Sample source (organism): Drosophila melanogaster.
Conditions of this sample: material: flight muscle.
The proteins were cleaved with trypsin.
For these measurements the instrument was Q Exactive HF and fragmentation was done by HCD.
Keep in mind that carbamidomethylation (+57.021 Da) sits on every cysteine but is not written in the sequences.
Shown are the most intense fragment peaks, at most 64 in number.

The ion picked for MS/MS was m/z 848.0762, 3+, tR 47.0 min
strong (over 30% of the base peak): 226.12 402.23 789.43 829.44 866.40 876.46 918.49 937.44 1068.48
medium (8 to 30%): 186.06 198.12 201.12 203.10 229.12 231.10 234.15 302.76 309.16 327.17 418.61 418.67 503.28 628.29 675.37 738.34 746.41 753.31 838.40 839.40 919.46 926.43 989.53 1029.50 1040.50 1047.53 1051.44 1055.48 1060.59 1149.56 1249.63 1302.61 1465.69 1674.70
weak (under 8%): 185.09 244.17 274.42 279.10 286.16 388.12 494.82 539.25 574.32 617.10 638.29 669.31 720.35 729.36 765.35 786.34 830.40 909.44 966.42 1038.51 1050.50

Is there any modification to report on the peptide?
No.

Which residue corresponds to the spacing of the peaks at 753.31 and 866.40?
Taking the difference yields 113.09, in agreement with leucine or isoleucine (L/I), residue mass 113.08.

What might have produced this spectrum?
SINAHDDLAMPQTTEATATATPASK [0.99]

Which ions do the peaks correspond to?
185.09: TT-H2O internal, 198.12: PQ-CO internal, 201.12: b2, 203.10: TT internal, 226.12: PQ internal, 229.12: DL internal, 231.10: TE internal, 234.15: y2, 309.16: PQT-H2O internal, 327.17: PQT internal, 402.23: y4, 503.28: y5, 574.32: y6, 628.29: PQTTEA internal, 638.29: b6, 675.37: y7, 729.36: y15-NH3 2+, 746.41: y8, 753.31: b7, 829.44: y9-H2O, 830.40: y17-NH3 2+, 838.40: a8, 839.40: a8 isotope, 866.40: b8, 918.49: y10, 937.44: b9, 1047.53: y11, 1051.44: b10-NH3, 1068.48: b10, 1249.63: y13